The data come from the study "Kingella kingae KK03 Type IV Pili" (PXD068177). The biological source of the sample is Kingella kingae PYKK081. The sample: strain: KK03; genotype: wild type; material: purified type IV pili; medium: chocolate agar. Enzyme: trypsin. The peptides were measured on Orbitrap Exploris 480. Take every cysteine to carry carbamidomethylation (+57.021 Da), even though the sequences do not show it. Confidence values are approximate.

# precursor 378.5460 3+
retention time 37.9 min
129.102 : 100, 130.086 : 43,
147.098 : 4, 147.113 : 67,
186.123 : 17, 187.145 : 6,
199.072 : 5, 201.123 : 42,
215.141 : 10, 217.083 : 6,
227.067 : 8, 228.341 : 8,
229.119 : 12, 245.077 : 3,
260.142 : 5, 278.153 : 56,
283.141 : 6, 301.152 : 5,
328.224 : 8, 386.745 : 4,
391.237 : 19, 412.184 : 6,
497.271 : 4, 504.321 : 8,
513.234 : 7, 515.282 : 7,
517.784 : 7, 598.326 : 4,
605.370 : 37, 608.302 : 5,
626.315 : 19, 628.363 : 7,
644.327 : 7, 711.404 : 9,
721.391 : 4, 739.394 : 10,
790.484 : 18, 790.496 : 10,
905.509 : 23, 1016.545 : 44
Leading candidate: VEDGKTLIMK
Estimated confidence: 0.99
PTMs: none
Calculated mass: 1132.6162 Da
Error: -0.0 ppm
Protein match: PilA1 (pilA1, B6SE73)
Neutral mass: 1132.616 Da
Order not shown by the fragments: G4-K5
Peak annotations:
* 147.113 = y1
* 278.153 = y2
* 391.237 = y3
* 504.321 = y4
* 605.370 = y5
* 790.484 = y7
* 905.509 = y8
* 517.784 = y9++
* 229.119 = b2
* 129.102 = y1-H2O
* 130.086 = y1-NH3
* 260.142 = y2-H2O
* 386.745 = y7-H2O++
* 1016.545 = y9-H2O
* 201.123 = a2
* 186.123 = int(GK)
* 217.083 = int(ED-CO)
* 227.067 = int(ED-H2O)
* 245.077 = int(ED)
* 301.152 = int(DGK)
* 328.224 = int(TLI)